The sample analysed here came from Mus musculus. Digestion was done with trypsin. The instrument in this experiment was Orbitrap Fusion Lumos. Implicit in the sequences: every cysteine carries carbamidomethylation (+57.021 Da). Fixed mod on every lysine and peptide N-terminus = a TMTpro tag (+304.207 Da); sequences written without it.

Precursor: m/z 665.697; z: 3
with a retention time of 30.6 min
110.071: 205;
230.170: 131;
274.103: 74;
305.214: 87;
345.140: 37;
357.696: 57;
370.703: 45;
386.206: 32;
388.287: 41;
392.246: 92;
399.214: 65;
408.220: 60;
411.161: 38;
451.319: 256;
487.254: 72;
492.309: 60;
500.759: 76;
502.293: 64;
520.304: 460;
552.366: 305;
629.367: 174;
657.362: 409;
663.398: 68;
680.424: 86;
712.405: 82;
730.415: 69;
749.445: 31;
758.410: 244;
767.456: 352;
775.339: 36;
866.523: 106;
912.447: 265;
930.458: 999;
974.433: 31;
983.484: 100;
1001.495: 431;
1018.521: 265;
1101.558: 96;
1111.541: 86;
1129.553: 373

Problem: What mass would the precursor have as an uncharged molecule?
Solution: 1994.069 Da, the result of (m/z minus 1.00728) times 3.

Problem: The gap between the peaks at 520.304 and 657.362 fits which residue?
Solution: Gap: 137.058 | Match: histidine (H) | Residue mass: 137.059

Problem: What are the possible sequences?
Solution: SQHTGN[+0.9840]AQVSQTK [0.98]

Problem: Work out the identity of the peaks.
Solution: 930.458 = b6, 520.304 = b2, 1001.495 = b7, 657.362 = b3, 1129.553 = b8, 767.456 = y4, 552.366 = y2, 912.447 = b6-18, 451.319 = y1, 758.410 = b4, 110.071 = immonium H, 629.367 = a3, 866.523 = y5, 983.484 = b7-18, 1101.558 = a8, 392.246 = b1, 305.214 = whole tag, 680.424 = y3, 1111.541 = b8-18, 274.103 = int(TGN[+0.9840]), 730.415 = a4, 663.398 = y3-17, 399.214 = b5-18^2+, 502.293 = b2-18, 408.220 = b5^2+, 492.309 = a2, 370.703 = b4-18^2+, 411.161 = int(HTGN[+0.9840]), 345.140 = int(TGN[+0.9840]A), 386.206 = int(AQVS), 749.445 = y4-18